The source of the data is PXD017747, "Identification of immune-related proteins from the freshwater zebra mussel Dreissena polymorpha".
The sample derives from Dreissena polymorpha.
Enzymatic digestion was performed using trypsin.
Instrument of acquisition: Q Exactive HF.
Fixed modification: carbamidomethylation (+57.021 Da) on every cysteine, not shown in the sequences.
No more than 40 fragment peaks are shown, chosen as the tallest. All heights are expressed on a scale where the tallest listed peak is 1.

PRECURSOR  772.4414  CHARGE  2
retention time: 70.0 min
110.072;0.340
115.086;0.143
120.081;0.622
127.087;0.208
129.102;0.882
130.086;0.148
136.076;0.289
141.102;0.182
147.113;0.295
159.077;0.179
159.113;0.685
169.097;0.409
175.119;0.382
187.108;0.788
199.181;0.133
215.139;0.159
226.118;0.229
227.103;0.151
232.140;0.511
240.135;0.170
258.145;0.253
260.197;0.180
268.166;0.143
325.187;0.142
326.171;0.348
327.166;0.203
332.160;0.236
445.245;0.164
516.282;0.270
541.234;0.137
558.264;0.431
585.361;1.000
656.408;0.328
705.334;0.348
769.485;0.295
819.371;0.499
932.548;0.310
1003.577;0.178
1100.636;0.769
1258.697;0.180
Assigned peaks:
147.113 y1
260.197 y2
585.361 y5
769.485 y7
932.548 y8
1003.577 y9
1100.636 y10
1258.697 y12
187.108 b2
129.102 y1-H2O
130.086 y1-NH3
169.097 b2-H2O
268.166 b3-H2O
325.187 b4-H2O
159.113 a2
159.077 int. GT
227.103 int. PE
240.135 int. VGT-H2O
258.145 int. VGT
326.171 int. PEV
327.166 int. GTPA
332.160 int. PAY
445.245 int. PAYL
516.282 int. PAYLA
136.076 Imm-Y
What it could be:
#1 SVVGTPAYLAPEVLK: almost certain
Elemental formula: C72H118N16O21
Theoretical neutral mass: 1542.8657 Da
Mass error: +1.6 ppm
Cleavages seen: 9 of 14
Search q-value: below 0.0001
Organism: Dreissena polymorpha